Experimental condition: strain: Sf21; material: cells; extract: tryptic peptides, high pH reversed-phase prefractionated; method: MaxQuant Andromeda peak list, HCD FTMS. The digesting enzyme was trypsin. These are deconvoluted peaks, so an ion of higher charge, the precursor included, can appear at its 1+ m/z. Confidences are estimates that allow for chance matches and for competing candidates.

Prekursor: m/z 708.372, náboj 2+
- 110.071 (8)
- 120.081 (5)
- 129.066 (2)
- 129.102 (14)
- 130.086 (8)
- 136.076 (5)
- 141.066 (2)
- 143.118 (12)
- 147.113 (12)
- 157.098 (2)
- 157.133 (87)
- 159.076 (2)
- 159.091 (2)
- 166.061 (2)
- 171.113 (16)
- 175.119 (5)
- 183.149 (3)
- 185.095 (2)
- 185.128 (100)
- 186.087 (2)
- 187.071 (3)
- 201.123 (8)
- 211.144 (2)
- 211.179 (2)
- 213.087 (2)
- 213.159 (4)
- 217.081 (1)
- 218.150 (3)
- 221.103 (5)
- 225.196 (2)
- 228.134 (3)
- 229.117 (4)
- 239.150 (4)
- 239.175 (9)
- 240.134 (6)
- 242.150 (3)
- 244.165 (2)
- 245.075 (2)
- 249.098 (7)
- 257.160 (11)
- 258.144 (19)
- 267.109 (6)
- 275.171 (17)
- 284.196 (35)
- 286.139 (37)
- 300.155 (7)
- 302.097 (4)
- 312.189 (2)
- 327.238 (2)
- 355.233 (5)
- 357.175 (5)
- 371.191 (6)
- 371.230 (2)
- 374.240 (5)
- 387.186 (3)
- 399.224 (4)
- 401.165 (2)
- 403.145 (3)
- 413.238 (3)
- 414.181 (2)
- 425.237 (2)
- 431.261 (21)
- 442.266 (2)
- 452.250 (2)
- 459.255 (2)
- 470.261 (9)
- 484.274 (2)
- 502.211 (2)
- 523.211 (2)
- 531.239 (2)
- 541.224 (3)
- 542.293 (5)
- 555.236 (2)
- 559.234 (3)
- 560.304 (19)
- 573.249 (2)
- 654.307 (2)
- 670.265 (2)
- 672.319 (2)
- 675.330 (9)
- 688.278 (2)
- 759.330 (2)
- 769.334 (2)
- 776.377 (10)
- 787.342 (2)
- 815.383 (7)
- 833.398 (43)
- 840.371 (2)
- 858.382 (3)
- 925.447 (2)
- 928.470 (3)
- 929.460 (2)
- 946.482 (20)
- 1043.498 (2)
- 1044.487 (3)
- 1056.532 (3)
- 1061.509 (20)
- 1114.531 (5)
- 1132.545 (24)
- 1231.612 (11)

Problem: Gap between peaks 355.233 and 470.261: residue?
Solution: The observed gap, 115.028, agrees with the residue mass of aspartate (D), 115.027.

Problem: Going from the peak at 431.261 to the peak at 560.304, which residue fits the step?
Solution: Difference 129.043, in line with glutamate (E) (residue mass 129.043).

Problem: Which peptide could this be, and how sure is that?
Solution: AIVADLGTDEGVQK, 99%

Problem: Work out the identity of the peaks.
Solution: [(129.102, "y1-H2O+"), (130.086, "y1-NH3+"), (141.066, "internal GT-H2O"), (143.118, "internal VA-CO"), (147.113, "y1+"), (157.098, "internal GV"), (157.133, "a2+"), (159.076, "internal GT"), (171.113, "internal VA"), (185.128, "b2+"), (187.071, "internal AD"), (201.123, "internal DL-CO"), (213.159, "internal IV"), (217.081, "internal TD"), (228.134, "internal VQ"), (229.117, "internal DL"), (245.075, "internal DE"), (257.160, "y2-H2O+"), (258.144, "y2-NH3+"), (275.171, "y2+"), (284.196, "b3+"), (286.139, "internal VAD"), (300.155, "internal ADL"), (302.097, "internal DEG"), (327.238, "a4+"), (355.233, "b4+"), (357.175, "internal ADLG"), (374.240, "y3+"), (387.186, "internal DLGT"), (399.224, "internal IVAD"), (401.165, "internal DEGV"), (403.145, "internal GTDE"), (431.261, "y4+"), (442.266, "a5+"), (452.250, "b5-H2O+"), (470.261, "b5+"), (542.293, "y5-H2O+"), (560.304, "y5+"), (675.330, "y6+"), (776.377, "y7+"), (815.383, "y8-H2O+"), (833.398, "y8+"), (928.470, "y9-H2O+"), (929.460, "y9-NH3+"), (946.482, "y9+"), (1043.498, "y10-H2O+"), (1044.487, "y10-NH3+"), (1061.509, "y10+"), (1114.531, "y11-H2O+"), (1132.545, "y11+"), (1231.612, "y12+")]

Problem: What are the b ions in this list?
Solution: b2, b3, b4 and b5.